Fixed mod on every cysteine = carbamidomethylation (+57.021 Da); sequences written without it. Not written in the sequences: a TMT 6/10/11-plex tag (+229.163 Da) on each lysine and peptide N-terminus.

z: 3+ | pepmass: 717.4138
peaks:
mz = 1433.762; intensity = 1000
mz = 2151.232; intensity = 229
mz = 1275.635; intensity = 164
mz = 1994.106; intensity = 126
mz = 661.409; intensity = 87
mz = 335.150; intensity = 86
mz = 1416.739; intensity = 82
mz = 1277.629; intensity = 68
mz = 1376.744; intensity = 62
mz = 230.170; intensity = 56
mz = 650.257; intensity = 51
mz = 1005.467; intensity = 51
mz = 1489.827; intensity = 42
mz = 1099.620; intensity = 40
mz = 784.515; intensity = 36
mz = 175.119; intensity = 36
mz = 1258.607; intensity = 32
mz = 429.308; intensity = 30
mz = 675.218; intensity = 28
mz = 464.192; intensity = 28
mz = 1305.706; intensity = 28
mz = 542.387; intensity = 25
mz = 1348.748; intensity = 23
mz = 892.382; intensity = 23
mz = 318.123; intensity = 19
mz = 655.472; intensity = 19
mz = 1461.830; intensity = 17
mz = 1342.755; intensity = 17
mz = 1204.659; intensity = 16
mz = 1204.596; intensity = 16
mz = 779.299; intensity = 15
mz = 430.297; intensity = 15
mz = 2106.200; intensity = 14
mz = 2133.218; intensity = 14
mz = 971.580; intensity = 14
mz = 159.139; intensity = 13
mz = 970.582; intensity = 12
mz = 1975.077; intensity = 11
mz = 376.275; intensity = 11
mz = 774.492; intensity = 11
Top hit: TGNSEKETALPSTK [probable]
Modified residues: only the fixed ones
Formula: C84[13C]12H163N20[15N]3O31
Monoisotopic mass: 2149.2199 Da
Error: -0.2 ppm
Intensity explained: 13%
Backbone bonds with an ion: 5 of 13
From protein: Pre-mRNA 3'-end-processing factor FIP1 (FIP1L1, Q6UN15)
Fragment matches: 661.409 is y4; 1376.744 is b9; 230.170 is intact tag; 1489.827 is b10; 1305.706 is b8; 1348.748 is a9; 1461.830 is a10; 1204.659 is b7; 376.275 is y1; 774.492 is y5

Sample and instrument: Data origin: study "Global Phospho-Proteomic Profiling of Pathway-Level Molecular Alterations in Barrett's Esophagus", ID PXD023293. The sample material stems from Homo sapiens. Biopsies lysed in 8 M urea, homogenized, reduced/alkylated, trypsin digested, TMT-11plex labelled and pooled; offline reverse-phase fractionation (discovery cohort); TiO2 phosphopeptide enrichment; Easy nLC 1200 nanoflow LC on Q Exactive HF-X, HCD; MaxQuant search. Sample details: material: esophageal biopsy; multiplexed: Barrett's esophagus, paired adjacent normal and non-Barrett's control biopsies. Protease used: trypsin. The peptides were measured on Q Exactive HF-X. Peaks come from MaxQuant's processed lists, in which most multiply charged fragments are given as 1+.